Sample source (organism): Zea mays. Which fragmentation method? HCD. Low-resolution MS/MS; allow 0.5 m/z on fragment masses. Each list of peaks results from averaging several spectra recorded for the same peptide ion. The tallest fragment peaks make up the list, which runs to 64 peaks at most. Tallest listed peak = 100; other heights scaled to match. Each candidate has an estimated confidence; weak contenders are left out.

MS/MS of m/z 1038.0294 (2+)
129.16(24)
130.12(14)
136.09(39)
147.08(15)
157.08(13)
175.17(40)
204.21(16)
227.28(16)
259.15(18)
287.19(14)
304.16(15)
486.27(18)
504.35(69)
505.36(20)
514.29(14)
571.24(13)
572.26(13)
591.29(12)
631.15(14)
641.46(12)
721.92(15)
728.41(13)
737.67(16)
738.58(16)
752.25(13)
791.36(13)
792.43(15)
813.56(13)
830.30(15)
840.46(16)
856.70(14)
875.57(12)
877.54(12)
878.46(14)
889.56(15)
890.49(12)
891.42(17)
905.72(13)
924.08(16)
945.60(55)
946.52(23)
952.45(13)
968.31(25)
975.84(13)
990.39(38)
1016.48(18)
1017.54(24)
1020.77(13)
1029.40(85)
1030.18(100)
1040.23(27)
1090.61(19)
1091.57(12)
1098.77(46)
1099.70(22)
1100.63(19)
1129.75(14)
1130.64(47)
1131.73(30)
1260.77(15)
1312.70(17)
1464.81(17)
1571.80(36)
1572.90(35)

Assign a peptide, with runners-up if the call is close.
RFPTLQSDIAAAANDSLER (confident, 99%)

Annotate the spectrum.
  175.17 y1+
  504.35 y4+
  875.57 y8+
  946.52 y9+
  1017.54 y10+
  1130.64 y11+
  945.60 b8+
  1129.75 b10+
  1571.80 b15+
  157.08 y1-H2O+
  486.27 y4-H2O+
  813.56 b7-NH3+
  129.16 a1+
  287.19 b2-NH3+ or y2-NH3+
  304.16 y2+ or b2+
  877.54 y17-H2O++ or b17-H2O++
  1029.40 precursor-H2O++
  505.36 y4+ isotope
  1131.73 y11+ isotope
  1572.90 b15+ isotope